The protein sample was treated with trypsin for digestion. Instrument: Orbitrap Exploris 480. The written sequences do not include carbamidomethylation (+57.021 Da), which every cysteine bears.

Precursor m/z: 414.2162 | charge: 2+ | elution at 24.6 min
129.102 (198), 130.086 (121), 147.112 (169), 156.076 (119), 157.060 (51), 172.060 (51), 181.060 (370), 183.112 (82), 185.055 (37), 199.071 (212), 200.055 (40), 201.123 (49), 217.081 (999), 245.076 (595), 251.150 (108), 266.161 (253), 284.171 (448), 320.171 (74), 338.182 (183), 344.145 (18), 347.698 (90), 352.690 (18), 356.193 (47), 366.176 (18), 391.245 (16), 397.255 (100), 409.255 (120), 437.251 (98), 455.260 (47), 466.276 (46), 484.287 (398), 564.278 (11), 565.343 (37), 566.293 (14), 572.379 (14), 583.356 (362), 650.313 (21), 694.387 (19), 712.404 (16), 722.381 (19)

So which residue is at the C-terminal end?
K = lysine.

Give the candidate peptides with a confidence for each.
DEVSLHK 99%

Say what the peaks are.
147.112 is y1; 284.171 is y2; 397.255 is y3; 484.287 is y4; 583.356 is y5; 712.404 is y6; 245.076 is b2; 344.145 is b3; 129.102 is y1-18; 130.086 is y1-17; 266.161 is y2-18; 466.276 is y4-18; 565.343 is y5-18; 694.387 is y6-18; 347.698 is y6-18(2+); 217.081 is a2; 183.112 is int. SL-18; 201.123 is int. SL; 251.150 is int. LH; 320.171 is int. SLH-18; 338.182 is int. SLH; 437.251 is int. VSLH

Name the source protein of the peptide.
E3 ubiquitin-protein ligase BRE1A (RNF20, Q5VTR2, Homo sapiens), residues 426 to 432 (other genes whose proteins hold it: 1).